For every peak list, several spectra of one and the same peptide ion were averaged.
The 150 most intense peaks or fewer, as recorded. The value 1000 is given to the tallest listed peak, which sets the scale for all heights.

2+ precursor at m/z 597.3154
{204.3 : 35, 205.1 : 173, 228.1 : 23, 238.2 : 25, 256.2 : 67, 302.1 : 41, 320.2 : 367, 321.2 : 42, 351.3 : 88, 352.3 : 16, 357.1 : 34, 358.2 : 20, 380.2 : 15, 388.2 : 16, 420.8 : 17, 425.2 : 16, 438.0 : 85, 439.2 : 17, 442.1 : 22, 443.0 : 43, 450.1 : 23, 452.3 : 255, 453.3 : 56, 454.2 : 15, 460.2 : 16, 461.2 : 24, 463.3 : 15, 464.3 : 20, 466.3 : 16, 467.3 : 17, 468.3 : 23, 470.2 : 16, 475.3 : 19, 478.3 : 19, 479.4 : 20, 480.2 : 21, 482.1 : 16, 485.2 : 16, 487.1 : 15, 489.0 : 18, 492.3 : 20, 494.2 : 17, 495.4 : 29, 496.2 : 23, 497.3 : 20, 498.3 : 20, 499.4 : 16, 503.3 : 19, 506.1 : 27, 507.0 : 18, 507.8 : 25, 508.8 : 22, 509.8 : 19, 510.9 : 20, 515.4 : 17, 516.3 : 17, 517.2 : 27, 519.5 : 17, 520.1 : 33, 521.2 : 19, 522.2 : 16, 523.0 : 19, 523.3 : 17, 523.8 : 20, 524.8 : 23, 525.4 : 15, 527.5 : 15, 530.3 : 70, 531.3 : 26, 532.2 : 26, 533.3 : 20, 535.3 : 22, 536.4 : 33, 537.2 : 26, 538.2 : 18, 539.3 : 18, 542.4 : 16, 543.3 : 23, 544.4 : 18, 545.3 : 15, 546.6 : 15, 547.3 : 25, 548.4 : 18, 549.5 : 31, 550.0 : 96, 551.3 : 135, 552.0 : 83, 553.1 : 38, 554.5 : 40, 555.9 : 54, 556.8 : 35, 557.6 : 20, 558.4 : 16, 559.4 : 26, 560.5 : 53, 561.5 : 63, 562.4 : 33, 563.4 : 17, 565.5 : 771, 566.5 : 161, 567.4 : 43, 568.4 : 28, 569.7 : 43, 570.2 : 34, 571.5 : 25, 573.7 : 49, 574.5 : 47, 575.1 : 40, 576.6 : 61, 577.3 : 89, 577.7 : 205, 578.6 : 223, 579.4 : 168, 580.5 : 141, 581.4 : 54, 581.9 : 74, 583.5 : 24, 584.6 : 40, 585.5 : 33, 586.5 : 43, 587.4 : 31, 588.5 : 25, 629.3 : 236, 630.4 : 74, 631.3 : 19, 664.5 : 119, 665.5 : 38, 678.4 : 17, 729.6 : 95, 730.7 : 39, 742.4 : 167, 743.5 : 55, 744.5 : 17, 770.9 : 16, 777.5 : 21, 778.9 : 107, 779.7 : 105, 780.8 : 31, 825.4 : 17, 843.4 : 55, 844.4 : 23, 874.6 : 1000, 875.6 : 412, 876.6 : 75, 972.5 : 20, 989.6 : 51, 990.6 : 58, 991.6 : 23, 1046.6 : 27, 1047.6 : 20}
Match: M(ox)GDPLVLTFGK - 99%
Modified residues: oxidation on M1 | Elemental formula: C54H88N12O16S | Calculated monoisotopic mass: 1192.6162 Da | Matched intensity: 51% | Bonds covered: 10 of 10 | From protein: Allantoate amidohydrolase (allC, P77425) | Location: 256-266
Fragment ions: 874.6 -> y8, 565.5 -> y5, 875.6 -> y8+i, 320.2 -> b3, 452.3 -> y4, 629.3 -> b6, 205.1 -> b2, 742.4 -> b7, 566.5 -> y5+i, 664.5 -> y6, 351.3 -> y3, 438.0 -> y8(2+), 630.4 -> b6+i, 530.3 -> b5, 990.6 -> b9, 453.3 -> y4+i, 843.4 -> b8, 743.5 -> b7+i, 989.6 -> y9, 302.1 -> b3-18, 665.5 -> y6+i, 204.3 -> y2, 1046.6 -> y10, 531.3 -> b5+i, 991.6 -> b9+i, 844.4 -> b8+i, 777.5 -> y7, 1047.6 -> b10, 352.3 -> y3+i

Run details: The origin of the sample is Escherichia coli. Fragmentation mode: CID. Fragment tolerance: 0.5 m/z.